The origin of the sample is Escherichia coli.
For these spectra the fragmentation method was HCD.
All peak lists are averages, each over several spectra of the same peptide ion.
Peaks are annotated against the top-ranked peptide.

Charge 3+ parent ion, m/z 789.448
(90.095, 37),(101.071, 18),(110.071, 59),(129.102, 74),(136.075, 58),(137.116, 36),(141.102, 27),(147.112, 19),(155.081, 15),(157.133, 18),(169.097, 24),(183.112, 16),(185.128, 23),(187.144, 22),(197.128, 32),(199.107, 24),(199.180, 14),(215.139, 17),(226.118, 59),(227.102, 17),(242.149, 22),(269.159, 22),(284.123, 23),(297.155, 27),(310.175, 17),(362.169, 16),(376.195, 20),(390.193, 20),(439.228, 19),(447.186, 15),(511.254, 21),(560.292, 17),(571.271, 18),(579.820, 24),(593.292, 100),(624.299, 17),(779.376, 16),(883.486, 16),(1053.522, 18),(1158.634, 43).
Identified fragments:
mz,ion
101.071,Imm-Q
129.102,y1-H2O
147.112,y1
187.144,a2
197.128,b2-H2O
215.139,b2
511.254,b5-NH3
579.820,y10++
624.299,b6-H2O
1158.634,y10
ID: ITANQNLIIAGVPESEKAKIEK (60%)